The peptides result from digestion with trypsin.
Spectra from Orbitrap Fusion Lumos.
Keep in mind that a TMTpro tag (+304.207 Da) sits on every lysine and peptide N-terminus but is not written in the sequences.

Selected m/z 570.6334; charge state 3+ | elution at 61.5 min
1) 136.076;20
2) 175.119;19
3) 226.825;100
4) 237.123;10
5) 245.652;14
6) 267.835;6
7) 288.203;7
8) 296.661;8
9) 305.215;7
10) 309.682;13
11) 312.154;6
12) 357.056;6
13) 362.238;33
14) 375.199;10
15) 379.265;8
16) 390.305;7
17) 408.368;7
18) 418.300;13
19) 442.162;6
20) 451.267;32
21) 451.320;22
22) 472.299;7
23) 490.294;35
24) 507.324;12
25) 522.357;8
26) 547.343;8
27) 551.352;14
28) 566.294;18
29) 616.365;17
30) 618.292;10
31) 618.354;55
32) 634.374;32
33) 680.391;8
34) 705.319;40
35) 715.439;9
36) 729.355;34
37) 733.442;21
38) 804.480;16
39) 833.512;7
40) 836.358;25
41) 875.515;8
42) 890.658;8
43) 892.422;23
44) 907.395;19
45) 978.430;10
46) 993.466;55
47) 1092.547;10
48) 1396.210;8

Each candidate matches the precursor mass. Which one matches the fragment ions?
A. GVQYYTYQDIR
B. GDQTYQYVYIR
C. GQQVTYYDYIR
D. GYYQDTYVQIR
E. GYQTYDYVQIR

The peptide is GQQVTYYDYIR (C).

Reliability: 0.99
Fragment annotation: [(993.466, "y7"), (618.354, "b3"), (490.294, "b2"), (729.355, "y5"), (362.238, "b1"), (451.267, "y3"), (892.422, "y6"), (136.076, "imm Y"), (175.119, "y1"), (566.294, "y4"), (1092.547, "y8"), (305.215, "cleaved tag"), (288.203, "y2"), (442.162, "int. YYD")]
Likely co-fragmented peptide: LESVAAMSQDEAR, 3+, precursor 570.96. Ions: y3 375.199, b2 547.343, b3 634.374, y6 705.319, b4 733.442, b5 804.480, y7 836.358, b6 875.515, y8 907.395, y9 978.430